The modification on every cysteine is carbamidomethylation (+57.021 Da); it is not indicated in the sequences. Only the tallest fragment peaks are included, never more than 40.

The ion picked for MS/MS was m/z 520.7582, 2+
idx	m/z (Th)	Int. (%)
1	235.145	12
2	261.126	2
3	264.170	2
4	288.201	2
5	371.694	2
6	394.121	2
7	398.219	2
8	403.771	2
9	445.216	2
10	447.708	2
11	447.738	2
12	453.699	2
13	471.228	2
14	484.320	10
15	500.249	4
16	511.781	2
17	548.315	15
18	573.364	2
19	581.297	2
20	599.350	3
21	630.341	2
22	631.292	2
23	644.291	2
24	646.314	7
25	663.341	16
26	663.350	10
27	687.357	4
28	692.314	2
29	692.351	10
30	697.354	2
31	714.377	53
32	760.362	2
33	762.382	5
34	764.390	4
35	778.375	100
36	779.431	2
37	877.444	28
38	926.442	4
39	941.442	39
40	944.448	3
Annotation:
y2+ 288.201
y4+ 548.315
y5+ 663.350
y6+ 778.375
y7+ 941.442
y7++ 471.228
y5-CH4SO+ 599.350
y5-NH3+ 646.314
y6-CH4SO+ 714.377
y6-H2O+ 760.362
y7-CH4SO+ 877.444
a2+ 235.145
internal LM[Oxidation] 261.126
Peptide: VYDDLM[Oxidation]LR (99%)
Modifications: oxidation on M6 | Chemical formula: C45H73N11O15S | Monoisotopic mass: 1039.5008 Da | Backbone bonds with an ion: 5 of 7 | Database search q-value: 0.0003 | From protein: TonB-dependent receptor (CCNA_02910, A0A0H3CBS1) | Residues: 636-643 | Order taken from the database: L5-M6, L7-R8

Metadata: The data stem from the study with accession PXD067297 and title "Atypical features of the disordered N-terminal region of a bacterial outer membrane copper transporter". Taxonomy: Caulobacter vibrioides NA1000. Experimental condition: strain: NA1000; medium: PYE. Protease used: trypsin. Acquisition was done on timsTOF Pro.